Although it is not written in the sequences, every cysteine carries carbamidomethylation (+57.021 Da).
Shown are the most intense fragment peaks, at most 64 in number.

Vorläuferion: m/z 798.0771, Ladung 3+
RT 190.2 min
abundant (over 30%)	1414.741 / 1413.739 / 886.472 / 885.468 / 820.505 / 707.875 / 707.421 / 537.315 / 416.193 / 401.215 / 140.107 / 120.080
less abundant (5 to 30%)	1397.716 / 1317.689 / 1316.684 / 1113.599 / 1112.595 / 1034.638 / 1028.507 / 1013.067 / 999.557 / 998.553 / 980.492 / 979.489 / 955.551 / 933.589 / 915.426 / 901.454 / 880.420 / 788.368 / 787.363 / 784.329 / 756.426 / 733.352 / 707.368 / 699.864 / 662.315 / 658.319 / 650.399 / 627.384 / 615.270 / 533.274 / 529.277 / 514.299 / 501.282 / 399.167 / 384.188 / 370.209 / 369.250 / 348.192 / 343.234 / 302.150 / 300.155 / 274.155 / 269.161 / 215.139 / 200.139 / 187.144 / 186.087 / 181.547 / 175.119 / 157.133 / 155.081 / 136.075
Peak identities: 175.119 is y1, 401.215 is y3, 514.299 is y4, 627.384 is y5, 756.426 is y6, 885.468 is y7, 998.553 is y8, 1112.595 is y9, 1316.684 is y11, 1413.739 is y12, 707.368 is y12++, 348.192 is b2, 533.274 is b4, 662.315 is b5, 733.352 is b6, 880.420 is b7, 979.489 is b8, 384.188 is y3-NH3, 302.150 is PGF internal, 370.209 is K(+56.03)GQ internal, 416.193 is PGFN internal, 529.277 is PGFNI internal, 658.319 is PGFNIE internal, 120.080 is imm. F, 136.075 is imm. Y, 886.472 is y7 iso1, 980.492 is b8 iso1, 999.557 is y8 iso1
Assignment: YK(+56.03)GQEAFVPGFNIEELLPER
Probability: 90%
Modifications: propionylation on K2 | Chemical formula: C111H166N26O33 | Protein: Carbonic anhydrase 12 (CA12, O43570) | Location: 195-214 | Organism: Homo sapiens | Order not fixed by the main ion series: Y1-K2, G3-Q4, G10-F11, P18-E19

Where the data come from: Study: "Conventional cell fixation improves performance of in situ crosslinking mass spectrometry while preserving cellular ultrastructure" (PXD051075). Organisms in this study: Escherichia coli and Homo sapiens. The study tests whether pre-fixing cells with 4% formaldehyde, optionally followed by Triton X-100 permeabilization, preserves cell structure and improves in situ protein labeling and crosslinking for crosslinking mass spectrometry. These runs are monovalent NHS-ester labeling experiments in A549 lung carcinoma cells, comparing live cells with formaldehyde-fixed and fixed plus permeabilized cells, to measure the percent of the proteome labeled. Recorded for this sample: strain: A549; material: cells; treatment: no fixation; dose: 1 mM labeling reagent; time: 30 min labeling; medium: Ham's F-12K with 10% FBS. The proteins had been digested by trypsin. MS instrument: Orbitrap Eclipse | fragmentation: HCD.